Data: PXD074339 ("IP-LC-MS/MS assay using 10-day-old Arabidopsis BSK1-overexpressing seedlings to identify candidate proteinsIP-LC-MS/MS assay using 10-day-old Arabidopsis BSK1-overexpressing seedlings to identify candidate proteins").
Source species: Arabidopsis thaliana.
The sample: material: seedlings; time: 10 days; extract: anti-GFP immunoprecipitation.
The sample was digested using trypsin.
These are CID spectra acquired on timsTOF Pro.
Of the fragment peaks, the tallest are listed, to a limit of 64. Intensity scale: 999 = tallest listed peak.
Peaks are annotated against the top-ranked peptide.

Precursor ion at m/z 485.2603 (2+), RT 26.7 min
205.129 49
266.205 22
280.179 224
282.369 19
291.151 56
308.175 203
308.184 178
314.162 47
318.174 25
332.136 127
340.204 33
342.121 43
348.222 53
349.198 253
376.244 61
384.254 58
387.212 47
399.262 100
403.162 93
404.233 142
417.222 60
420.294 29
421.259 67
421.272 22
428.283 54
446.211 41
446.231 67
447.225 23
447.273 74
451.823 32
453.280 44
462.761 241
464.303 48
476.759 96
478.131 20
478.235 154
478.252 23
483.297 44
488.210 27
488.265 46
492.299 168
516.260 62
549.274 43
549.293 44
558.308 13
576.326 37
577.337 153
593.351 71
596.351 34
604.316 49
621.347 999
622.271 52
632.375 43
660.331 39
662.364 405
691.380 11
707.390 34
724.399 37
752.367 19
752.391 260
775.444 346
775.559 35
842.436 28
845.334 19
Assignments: 280.18 (a2); 308.18 (b2); 349.20 (y3); 421.26 (b3); 464.30 (a4); 476.76 (p-NH3++); 478.24 (y4); 492.30 (b4); 549.27 (y5); 621.35 (b5); 662.36 (y6); 752.37 (b6); 775.44 (y7)
Peptide candidates: {"(+57.02)-HILAEMAK": "55%", "H(+57.02)ILAEMAK": "35%"}